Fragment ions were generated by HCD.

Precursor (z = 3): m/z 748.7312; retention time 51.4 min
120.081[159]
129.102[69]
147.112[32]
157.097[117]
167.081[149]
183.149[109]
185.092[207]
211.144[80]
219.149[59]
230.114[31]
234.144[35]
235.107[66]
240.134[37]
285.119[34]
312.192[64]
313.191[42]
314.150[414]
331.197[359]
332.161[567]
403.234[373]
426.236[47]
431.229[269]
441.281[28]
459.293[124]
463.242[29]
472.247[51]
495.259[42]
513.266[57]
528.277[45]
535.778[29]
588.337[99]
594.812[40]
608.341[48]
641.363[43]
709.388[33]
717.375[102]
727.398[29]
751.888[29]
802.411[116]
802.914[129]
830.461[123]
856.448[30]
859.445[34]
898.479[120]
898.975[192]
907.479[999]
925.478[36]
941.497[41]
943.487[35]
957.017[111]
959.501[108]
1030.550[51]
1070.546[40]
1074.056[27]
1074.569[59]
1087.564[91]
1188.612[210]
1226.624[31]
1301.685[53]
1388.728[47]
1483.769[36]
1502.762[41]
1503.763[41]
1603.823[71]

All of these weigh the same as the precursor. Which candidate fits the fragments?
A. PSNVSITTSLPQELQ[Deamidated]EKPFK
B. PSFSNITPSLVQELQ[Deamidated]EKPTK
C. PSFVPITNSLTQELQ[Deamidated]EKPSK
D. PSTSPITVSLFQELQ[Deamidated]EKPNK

It is C, PSFVPITNSLTQELQ[Deamidated]EKPSK. Tally of matched b and y ions: 4 for A, 6 for B, 28 for C and 4 for D.

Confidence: almost certain, 99%
Annotation:
mz,ion
147.112,y1
234.144,y2
331.197,y3
459.293,y4
588.337,y5
717.375,y6
830.461,y7
959.501,y8
1087.564,y9
1188.612,y10
594.812,y10(2+)
1301.685,y11
1388.728,y12
1502.762,y13
751.888,y13(2+)
1603.823,y14
802.411,y14(2+)
907.479,y16(2+)
957.017,y17(2+)
1030.550,y18(2+)
1074.056,y19(2+)
185.092,b2
332.161,b3
431.229,b4
528.277,b5
641.363,b6
856.448,b8
943.487,b9
129.102,y1-H2O
313.191,y3-H2O
441.281,y4-H2O
941.497,y8-H2O
1070.546,y9-NH3
535.778,y9-NH3(2+)
898.479,y16-H2O(2+)
898.975,y16-NH3(2+)
167.081,b2-H2O
314.150,b3-H2O
925.478,b9-H2O
157.097,a2
403.234,a4
183.149,internal PI-CO
211.144,internal PI
230.114,internal TQ
235.107,internal SF
312.192,internal PIT
426.236,internal PITN
513.266,internal PITNS
120.081,immonium F
802.914,y14(2+) 13C
1503.763,y13 13C